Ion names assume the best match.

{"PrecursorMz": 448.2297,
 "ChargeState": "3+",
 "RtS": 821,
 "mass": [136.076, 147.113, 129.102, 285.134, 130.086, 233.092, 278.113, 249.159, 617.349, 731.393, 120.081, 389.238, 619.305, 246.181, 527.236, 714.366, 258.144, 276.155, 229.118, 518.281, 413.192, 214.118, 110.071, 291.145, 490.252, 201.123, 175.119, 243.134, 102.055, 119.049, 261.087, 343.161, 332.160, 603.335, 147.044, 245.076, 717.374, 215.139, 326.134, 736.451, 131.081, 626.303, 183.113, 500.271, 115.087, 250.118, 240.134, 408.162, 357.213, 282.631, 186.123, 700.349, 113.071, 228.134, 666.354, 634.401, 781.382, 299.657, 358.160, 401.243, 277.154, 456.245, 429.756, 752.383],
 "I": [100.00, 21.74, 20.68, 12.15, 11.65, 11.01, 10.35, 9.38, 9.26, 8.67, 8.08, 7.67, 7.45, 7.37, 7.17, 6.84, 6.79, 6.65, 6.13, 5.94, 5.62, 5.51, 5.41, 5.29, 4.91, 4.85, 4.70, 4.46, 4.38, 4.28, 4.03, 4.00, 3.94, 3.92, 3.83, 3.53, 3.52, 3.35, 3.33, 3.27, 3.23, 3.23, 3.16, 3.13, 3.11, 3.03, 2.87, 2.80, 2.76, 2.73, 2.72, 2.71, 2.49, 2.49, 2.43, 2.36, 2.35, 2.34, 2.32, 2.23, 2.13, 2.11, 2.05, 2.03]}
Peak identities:
ion	m/z
y(1) +K	147.11
y(2) +V	246.18
y(4) +DE	490.25
y(5) +L	603.34
y(6) +N	717.37
b(2) +FH	285.13
b(3) +Q	413.19
b(4) +N	527.24
b(5) +V	626.30
y(1)-18	129.10
y(1)-17	130.09
y(3)-18	357.21
y(6)-17	700.35
internal NLD	343.16
internal LDE	358.16
Imm-E	102.06
Imm-H	110.07
Imm-F	120.08
Best match: FHQNVNLDEVK
Reliability: 99%
Mods: none | Formula: C59H91N17O19 | Intensity explained: 30% | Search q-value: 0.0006 | Measured neutral mass: 1341.667 Da

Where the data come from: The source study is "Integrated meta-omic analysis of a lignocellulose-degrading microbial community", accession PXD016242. The sample: organism: SEM1b microbial consortium (Ruminiclostridium thermocellum, Coprothermobacter proteolyticus, Methanothermobacter thermautotrophicus and others); material: cells from culture; medium: spruce cellulose medium; time: 13 h. The digest was prepared with trypsin. Fragmentation: HCD; instrument: Q Exactive.